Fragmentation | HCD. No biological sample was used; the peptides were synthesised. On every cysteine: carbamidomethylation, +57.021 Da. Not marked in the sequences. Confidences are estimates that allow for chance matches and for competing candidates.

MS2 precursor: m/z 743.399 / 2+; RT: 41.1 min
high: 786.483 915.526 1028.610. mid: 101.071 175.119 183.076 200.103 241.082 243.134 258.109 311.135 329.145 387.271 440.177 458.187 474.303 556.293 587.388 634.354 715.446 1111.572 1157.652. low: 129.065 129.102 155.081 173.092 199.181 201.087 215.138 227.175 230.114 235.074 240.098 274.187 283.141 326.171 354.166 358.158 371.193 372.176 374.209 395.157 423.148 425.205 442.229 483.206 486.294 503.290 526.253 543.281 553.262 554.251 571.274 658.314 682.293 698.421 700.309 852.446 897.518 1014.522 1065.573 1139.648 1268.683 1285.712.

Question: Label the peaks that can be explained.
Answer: 175.119: y1, 274.187: y2, 387.271: y3, 474.303: y4, 587.388: y5, 715.446: y6, 786.483: y7, 915.526: y8, 1028.610: y9, 1157.652: y10, 1285.712: y11, 201.087: b2, 329.145: b3, 458.187: b4, 571.274: b5, 700.309: b6, 698.421: y6-NH3, 897.518: y8-H2O, 1139.648: y10-H2O, 1268.683: y11-NH3, 634.354: y11-H2O 2+, 183.076: b2-H2O, 311.135: b3-H2O, 440.177: b4-H2O, 553.262: b5-H2O, 554.251: b5-NH3, 173.092: a2, 543.281: a5, 200.103: AQ internal, 215.138: EL-CO internal, 230.114: QE-CO internal, 240.098: QE-H2O internal, 243.134: EL internal, 258.109: QE internal, 354.166: ELE-H2O internal, 371.193: QEL internal, 372.176: ELE internal, 442.229: AQEL internal, 101.071: imm Q

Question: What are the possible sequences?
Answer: EAQELEAQLSLVR - 99%

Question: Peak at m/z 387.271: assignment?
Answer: m/z: 387.271 | Ion: y3 | Description: the last 3 residues (LVR), charge 1+

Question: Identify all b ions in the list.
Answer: b2, b3, b4, b5 and b6.

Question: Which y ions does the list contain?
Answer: y1, y2, y3, y4, y5, y6, y7, y8, y9, y10 and y11.